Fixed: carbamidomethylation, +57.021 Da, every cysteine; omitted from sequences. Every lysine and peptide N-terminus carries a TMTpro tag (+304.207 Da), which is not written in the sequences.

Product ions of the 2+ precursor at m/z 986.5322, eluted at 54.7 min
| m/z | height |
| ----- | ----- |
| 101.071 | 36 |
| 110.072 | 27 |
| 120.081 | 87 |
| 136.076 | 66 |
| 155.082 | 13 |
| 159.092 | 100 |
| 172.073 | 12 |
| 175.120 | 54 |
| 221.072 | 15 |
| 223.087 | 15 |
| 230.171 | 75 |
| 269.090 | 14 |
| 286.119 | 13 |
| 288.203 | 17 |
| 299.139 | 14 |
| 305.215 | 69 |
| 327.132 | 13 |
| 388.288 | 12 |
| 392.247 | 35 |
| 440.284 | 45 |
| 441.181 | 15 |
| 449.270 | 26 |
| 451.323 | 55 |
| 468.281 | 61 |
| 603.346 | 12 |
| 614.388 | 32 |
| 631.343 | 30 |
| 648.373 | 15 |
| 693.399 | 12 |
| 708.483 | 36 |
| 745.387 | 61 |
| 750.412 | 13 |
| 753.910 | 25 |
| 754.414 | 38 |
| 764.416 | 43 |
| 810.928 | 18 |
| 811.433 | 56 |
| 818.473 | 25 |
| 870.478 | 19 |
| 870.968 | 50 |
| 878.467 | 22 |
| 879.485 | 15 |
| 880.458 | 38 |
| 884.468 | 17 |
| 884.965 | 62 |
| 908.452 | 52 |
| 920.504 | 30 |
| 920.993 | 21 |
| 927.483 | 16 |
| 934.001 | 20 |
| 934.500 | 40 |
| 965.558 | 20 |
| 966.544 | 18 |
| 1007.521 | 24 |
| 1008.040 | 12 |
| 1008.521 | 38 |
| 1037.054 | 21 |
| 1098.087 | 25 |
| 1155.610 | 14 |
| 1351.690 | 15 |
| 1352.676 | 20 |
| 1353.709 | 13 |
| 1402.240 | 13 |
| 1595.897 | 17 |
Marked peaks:
y1 451.32
y2 614.39
y4 818.47
y5 965.56
b1 468.28
b2 631.34
b3 745.39
b4 908.45
b5 1007.52
a1 440.28
a2 603.35
a4 880.46
int(YNY) 441.18
imm(F) 120.08
imm(Y) 136.08
intact tag 305.22
Suggested sequence: YYNYVFGFYK (0.99)
Modified residues: only the fixed ones
Elemental formula: C87[13C]14H136N14[15N]4O22
Precursor error: +3.6 ppm
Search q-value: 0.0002
Protein's organism: Mus musculus
Measured neutral mass: 1971.050 Da

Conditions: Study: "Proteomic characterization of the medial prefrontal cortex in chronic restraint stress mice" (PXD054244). The sample was sourced from Mus musculus. Recorded for this sample: material: medial prefrontal cortex. The enzyme used for digestion was trypsin. Source instrument: Orbitrap Fusion Lumos.